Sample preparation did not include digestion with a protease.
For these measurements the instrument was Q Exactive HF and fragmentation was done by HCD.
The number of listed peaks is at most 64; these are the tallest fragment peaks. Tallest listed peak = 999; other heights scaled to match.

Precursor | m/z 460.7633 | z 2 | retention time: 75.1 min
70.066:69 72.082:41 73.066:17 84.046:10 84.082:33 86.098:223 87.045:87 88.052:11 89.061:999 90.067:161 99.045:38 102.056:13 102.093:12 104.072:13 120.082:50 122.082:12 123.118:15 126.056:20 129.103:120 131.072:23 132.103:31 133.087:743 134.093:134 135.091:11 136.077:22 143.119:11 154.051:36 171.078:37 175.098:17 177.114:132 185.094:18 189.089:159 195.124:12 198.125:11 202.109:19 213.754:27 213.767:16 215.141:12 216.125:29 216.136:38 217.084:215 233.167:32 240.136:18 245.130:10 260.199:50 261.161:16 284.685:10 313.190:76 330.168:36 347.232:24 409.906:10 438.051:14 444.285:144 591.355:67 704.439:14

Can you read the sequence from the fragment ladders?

Taking the precursor at m/z 460.7633 with its charge of 2+, we get a neutral mass of 919.512 Da.

y ions read from the C-terminal end; the starting point is water plus a proton (19.018):
y1 132.103: +113.085 = L/I
y2 260.199: +128.096 = K
y3 347.232: +87.033 = S
y4 444.285: +97.053 = P
y5 591.355: +147.070 = F
y6 704.439: +113.084 = L/I
Gap from the last y ion to MH+: 216.08 = possibly C + L/I, or D + T, or E + S (order not shown)

b ladder from the N-terminus, baseline proton = 1.007:
b2 217.084: +216.077 = possibly C + L/I, or D + T, or E + S (order not shown)
b3 330.168: +113.084 = L/I

So far the sequence reads {216.077}LFPSKL, with masses in place of the unread parts. Leu and Ile weigh the same, so both are written L.

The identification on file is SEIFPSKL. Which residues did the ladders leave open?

SE accounts for the 216.077 gap (calc. 216.075).
Its calculated mass is 919.501 Da, and the precursor gives 919.512.

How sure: 99%
Assigned peaks: 70.066 -> immonium P | 84.046 -> immonium E-H2O | 84.082 -> immonium K-NH3 | 86.098 -> immonium L/I | 102.056 -> immonium E | 120.082 -> immonium F | 132.103 -> y1 | 189.089 -> a2 | 217.084 -> b2 | 260.199 -> y2 | 313.190 -> int. PSK | 330.168 -> b3 | 347.232 -> y3 | 444.285 -> y4 | 591.355 -> y5 | 704.439 -> y6